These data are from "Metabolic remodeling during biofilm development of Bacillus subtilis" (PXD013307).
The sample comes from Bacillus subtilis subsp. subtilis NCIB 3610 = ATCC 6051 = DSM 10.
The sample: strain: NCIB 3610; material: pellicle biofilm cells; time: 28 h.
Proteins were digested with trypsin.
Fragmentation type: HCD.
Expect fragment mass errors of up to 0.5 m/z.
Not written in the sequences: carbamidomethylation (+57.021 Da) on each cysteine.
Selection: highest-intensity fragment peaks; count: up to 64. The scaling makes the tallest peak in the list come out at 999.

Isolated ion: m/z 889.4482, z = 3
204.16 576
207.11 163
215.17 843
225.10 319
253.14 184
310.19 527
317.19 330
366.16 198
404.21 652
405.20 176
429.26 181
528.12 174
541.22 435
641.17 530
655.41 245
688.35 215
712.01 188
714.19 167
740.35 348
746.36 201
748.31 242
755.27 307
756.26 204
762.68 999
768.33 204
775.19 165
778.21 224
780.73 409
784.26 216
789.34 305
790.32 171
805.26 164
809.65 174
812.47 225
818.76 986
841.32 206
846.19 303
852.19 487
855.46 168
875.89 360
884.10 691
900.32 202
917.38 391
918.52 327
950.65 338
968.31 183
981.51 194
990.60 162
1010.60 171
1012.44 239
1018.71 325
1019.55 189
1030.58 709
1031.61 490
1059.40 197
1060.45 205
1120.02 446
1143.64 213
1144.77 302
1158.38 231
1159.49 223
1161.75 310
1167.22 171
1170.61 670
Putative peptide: ITITSDHSMGDIDHLLQTFHSIGK (99%)
Molecular formula: C116H184N32O38S; Theoretical neutral mass: 2665.3170 Da; Error: +2.2 ppm; Matched intensity: 55%; Cleavages seen: 17 of 23; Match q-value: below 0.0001; Protein: 8-amino-7-oxononanoate synthase 2 (bioF, P53556); Position in protein: 361-384
Annotation: b14 2+ 762.68, b15 2+ 818.76, b2 215.17, y9 1030.58, y4 404.21, y2 204.16, b3-H2O 310.19, y9 iso1 1031.61, y20 2+ 1120.02, y5 541.22, y21 3+ 780.73, y8 917.38, b16 2+ 875.89, y3 317.19, y18 2+ 1018.71, y13 2+ or b20 3+ 755.27, y7 789.34, y9-H2O 1012.44, b11 1158.38, y14 2+ 812.47, b21 3+ 784.26, y6 688.35, y10 1143.64, b7 768.33, b4 429.26, y4 iso1 405.20, y7 iso1 790.32, b8 855.46